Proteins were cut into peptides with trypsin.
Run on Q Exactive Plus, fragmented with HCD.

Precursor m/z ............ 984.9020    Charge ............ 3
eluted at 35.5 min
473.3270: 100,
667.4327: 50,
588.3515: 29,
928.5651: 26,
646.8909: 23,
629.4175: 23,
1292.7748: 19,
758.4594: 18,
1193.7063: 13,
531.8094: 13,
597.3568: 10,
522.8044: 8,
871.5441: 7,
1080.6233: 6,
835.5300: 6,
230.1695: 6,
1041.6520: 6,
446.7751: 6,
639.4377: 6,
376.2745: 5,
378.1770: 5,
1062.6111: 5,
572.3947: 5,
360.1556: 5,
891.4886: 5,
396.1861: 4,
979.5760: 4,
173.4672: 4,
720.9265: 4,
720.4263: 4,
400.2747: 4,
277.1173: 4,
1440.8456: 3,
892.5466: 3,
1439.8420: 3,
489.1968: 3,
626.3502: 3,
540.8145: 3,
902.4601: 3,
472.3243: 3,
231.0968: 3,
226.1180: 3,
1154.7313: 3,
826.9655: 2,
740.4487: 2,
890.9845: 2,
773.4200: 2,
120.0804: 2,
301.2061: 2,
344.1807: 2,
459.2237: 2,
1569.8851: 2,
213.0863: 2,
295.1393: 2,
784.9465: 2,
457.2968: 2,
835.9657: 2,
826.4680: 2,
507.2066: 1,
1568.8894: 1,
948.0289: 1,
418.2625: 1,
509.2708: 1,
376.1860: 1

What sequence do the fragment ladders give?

The precursor's neutral mass is 2951.684 Da, given m/z 984.9020 and charge 3+.

The y series goes from the C-terminus, and its starting value is water plus a proton (19.018):
y1 376.2745: +357.2567 = K(+229.16)
y2 473.3270: +97.0525 = P
y3 572.3947: +99.0677 = V
y4 629.4175: +57.0228 = G
y5 758.4594: +129.0419 = E
y6 871.5441: +113.0847 = L/I
y7 928.5651: +57.0210 = G
y8 1041.6520: +113.0869 = L/I
y9 1154.7313: +113.0793 = L/I
Step from the last y ion to MH+: 1797.96 = a stretch of undetermined residues

b-ion ladder, read starting at the N-terminus, from a single proton (1.007):
b1 301.2061: +300.1988 = A with the terminal +229.16
b2 400.2747: +99.0686 = V
b3 457.2968: +57.0221 = G
b5 667.4327: +210.1359 = a gap that could be L/I + P
b7 835.5300: +168.0973 = a gap that could be A + P
b8 892.5466: +57.0166 = G
b9 979.5760: +87.0294 = S
b10 1080.6233: +101.0473 = T
b11 1193.7063: +113.0830 = L/I
b12 1292.7748: +99.0685 = V
b13 1439.8420: +147.0672 = F
b14 1568.8894: +129.0474 = E

Given the precursor mass, the b ion at 1568.8894 and the y ion at 1154.7313 break bonds that are 230.08 apart: a gap that could be E + T

These singly charged ions give only part of the sequence: [+229.1629]-AVG<210.1359><168.0973>GSTLVFE<230.08>LLGLEGVPK[+229.1629]. Mass does not tell L from I, so L stands for either.

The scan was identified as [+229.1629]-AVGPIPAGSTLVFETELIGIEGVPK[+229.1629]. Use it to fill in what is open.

210.1359 Da is PI, whose residues add up to 210.137.
168.0973 Da is PA, whose residues add up to 168.090.
230.08 Da is TE, whose residues add up to 230.090.
Calculated mass 2951.699 Da; observed 2951.684 Da.

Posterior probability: 99%
Ions assigned: {"120.08": "F immonium", "213.09": "ET-H2O internal", "226.12": "PAG internal", "230.17": "intact tag", "231.10": "ET internal", "277.12": "FE internal", "301.21": "b1", "344.18": "TEL internal", "376.19": "VFE internal", "376.27": "y1", "400.27": "b2", "457.30": "b3", "473.33": "y2", "507.21": "FETE internal", "572.39": "y3", "629.42": "y4", "639.44": "a5", "667.43": "b5", "740.45": "y5-H2O", "758.46": "y5", "835.53": "b7", "871.54": "y6", "892.55": "b8", "928.57": "y7", "979.58": "b9", "1041.65": "y8", "1062.61": "b10-H2O", "1080.62": "b10", "1154.73": "y9", "1193.71": "b11", "1292.77": "b12", "1439.84": "b13", "1440.85": "b13+i", "1568.89": "b14", "1569.89": "b14+i"}